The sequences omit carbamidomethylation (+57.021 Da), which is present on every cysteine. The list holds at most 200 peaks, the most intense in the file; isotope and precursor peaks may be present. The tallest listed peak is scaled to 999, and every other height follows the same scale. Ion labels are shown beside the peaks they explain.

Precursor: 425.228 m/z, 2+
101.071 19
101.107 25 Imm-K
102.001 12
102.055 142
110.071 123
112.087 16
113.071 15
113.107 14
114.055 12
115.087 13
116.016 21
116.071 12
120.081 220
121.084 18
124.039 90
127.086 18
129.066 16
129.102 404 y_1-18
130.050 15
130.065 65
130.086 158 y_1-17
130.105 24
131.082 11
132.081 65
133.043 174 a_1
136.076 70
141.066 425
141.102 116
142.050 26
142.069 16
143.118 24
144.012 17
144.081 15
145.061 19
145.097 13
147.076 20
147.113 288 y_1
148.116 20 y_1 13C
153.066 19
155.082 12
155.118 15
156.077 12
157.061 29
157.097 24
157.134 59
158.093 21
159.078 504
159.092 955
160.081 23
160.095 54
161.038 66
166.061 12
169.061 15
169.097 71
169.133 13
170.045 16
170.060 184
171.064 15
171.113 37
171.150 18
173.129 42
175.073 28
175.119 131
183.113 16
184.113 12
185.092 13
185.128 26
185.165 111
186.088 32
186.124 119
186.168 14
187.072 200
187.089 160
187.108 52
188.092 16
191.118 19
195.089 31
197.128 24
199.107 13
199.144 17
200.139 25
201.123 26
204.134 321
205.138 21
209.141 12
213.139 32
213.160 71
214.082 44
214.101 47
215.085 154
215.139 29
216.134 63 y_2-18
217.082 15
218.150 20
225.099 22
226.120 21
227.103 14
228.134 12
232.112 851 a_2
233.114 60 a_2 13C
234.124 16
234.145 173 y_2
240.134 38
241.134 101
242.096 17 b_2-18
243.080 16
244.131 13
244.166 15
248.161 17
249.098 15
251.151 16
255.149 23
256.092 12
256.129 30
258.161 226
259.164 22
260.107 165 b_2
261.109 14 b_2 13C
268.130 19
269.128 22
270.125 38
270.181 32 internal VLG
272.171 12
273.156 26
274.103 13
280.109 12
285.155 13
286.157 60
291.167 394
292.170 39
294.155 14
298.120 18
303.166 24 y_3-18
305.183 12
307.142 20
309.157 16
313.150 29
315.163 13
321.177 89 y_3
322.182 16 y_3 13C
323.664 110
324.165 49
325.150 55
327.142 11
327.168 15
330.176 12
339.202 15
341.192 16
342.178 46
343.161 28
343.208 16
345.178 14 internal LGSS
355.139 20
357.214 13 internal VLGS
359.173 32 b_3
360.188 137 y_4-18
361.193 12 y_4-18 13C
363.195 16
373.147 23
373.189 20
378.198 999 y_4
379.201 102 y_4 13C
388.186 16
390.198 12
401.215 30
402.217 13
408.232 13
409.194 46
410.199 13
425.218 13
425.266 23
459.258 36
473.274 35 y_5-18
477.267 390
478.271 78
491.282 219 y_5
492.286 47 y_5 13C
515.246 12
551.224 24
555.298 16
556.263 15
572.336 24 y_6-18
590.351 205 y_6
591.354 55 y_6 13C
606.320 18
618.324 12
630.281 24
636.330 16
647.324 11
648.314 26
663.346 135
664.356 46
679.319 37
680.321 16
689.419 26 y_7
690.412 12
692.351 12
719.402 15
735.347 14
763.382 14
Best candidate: CVVLGSSK, very strong
PTMs: only the fixed ones
Theoretical neutral mass: 848.4426 Da
Neutral mass: 848.441 Da
Order not fixed by the main ion series: none

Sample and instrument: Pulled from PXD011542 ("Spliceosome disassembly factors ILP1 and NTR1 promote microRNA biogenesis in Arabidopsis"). The sample was taken from Arabidopsis thaliana. The sample: material: flowers; genotype: ILP1-GFP transgenic; treatment: pull-down with ILP1-GFP bait; extract: GFP-Trap immunoprecipitate. The enzyme used for digestion was trypsin. The peptide ions were fragmented by HCD; the mass spectrometer was LTQ Orbitrap Elite.